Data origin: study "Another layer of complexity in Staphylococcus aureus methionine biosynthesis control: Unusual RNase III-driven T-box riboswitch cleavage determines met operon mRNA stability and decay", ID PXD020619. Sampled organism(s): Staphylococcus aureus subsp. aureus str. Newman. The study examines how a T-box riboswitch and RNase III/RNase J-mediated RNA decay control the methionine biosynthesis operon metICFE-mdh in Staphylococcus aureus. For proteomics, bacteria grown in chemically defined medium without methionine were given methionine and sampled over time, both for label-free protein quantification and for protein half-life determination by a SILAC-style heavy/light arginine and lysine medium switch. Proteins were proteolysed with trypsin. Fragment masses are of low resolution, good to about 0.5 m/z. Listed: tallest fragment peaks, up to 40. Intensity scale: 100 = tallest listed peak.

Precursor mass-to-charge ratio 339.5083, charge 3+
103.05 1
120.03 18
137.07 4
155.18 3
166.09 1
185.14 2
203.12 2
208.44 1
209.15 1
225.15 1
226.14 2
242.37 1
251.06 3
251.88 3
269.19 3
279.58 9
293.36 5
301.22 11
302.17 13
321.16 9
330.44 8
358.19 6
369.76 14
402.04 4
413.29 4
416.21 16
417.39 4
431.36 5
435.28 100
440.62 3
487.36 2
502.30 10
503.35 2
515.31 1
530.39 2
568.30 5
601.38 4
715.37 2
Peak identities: 155.18 y1 | 302.17 y2 | 431.36 y3 | 502.30 y4 | 601.38 y5 | 301.22 y5++ | 369.76 y6++ | 435.28 y7++ | 416.21 b3 | 515.31 b4 | 715.37 b6 | 358.19 b6++ | 137.07 y1-H2O | 413.29 y3-H2O | 568.30 b5-H2O | 251.06 a2 | 120.03 imm F | 417.39 b3 isotope | 503.35 y4 isotope
Proposed sequence: FMHVAEFK[Label:13C(6)15N(2)] (prob. 99%)
Theoretical neutral mass: 1015.5041 Da | Protein's organism: Staphylococcus aureus | Residues whose order the peaks leave open: none